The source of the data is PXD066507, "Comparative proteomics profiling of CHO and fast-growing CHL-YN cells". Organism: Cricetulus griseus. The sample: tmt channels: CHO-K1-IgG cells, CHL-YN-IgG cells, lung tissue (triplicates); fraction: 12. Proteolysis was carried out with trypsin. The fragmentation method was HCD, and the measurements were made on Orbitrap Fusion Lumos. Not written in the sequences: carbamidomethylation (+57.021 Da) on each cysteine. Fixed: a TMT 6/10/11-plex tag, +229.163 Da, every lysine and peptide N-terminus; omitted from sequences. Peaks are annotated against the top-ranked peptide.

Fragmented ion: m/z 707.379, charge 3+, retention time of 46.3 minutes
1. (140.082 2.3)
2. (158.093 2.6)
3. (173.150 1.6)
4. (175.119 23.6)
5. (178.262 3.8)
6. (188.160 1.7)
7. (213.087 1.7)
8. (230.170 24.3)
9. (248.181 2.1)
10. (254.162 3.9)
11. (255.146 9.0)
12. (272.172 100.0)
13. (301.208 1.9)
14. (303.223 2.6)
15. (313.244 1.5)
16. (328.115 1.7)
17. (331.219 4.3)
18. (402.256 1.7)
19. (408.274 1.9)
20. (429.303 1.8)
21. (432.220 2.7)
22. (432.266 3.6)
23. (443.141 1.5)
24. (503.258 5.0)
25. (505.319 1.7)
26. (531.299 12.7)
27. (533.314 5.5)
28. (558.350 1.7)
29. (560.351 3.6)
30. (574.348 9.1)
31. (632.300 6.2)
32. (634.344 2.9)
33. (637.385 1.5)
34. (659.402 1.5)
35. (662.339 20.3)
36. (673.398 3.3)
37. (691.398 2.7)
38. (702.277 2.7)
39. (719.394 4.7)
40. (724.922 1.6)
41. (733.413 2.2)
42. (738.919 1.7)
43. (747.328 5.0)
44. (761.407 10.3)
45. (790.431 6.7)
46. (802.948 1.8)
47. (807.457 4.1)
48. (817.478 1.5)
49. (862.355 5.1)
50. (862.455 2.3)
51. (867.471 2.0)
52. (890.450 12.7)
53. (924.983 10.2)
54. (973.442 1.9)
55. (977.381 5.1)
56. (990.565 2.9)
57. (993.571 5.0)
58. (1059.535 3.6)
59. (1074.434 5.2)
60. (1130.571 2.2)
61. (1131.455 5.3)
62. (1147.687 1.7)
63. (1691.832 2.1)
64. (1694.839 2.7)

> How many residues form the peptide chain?
Residues: 14.

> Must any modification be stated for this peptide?
No modification to report.

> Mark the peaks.
y1+ +R 175.119
y2+ +P 272.172
y8+ 973.442
b1+ +T 331.219
b2+ +T 432.266
b3+ +T 533.314
b4+ +W 719.394
b5+ +A 790.431
b6+ +K 1147.687
b6++ 574.348
b8++ +PT 673.398
b9++ +M 738.919
b10++ +Q 802.948
b11++ +E 867.471
b12++ +D 924.983
y1-NH3+ 158.093
y2-H2O+ 254.162
y2-NH3+ 255.146
a1+ 303.223
a3+ 505.319
a4+ 691.398
int(DP) 213.087
int(AK) 429.303
int(PTMQED) 702.277
cleaved tag 230.170

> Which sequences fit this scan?
1) TTTWAKPTMQEDPR | secure